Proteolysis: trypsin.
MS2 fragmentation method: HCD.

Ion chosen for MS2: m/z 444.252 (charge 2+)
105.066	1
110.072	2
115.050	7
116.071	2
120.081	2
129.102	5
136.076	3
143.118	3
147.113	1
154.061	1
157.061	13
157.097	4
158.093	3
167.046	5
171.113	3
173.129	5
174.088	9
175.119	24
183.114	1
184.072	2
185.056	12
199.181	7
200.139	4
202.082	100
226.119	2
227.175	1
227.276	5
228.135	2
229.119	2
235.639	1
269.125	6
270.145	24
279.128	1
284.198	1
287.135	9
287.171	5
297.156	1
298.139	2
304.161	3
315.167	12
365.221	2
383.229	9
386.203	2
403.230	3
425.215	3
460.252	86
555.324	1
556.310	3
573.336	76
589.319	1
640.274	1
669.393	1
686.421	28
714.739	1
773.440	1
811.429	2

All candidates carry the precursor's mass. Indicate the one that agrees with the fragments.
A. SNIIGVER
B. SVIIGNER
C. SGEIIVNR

Selected: A, SNIIGVER. The b and y ions that match come to 9 for A, 2 for B and 1 for C.

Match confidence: almost certain, 99%
Matched peaks:
129.102 → internal GV-28
143.118 → internal IG-28
157.097 → internal GV
158.093 → y1-17
171.113 → internal IG
174.088 → a2
175.119 → y1
184.072 → b2-18
185.056 → b2-17
199.181 → internal II-28
200.139 → internal NI-28
202.082 → b2
227.175 → internal II
228.135 → internal NI
229.119 → internal VE
284.198 → internal IIG
287.135 → y2-17
287.171 → y5^2+
297.156 → b3-18
298.139 → b3-17
304.161 → y2
315.167 → b3
386.203 → y3-17
403.230 → y3
460.252 → y4
555.324 → y5-18
556.310 → y5-17
573.336 → y5
669.393 → y6-17
686.421 → y6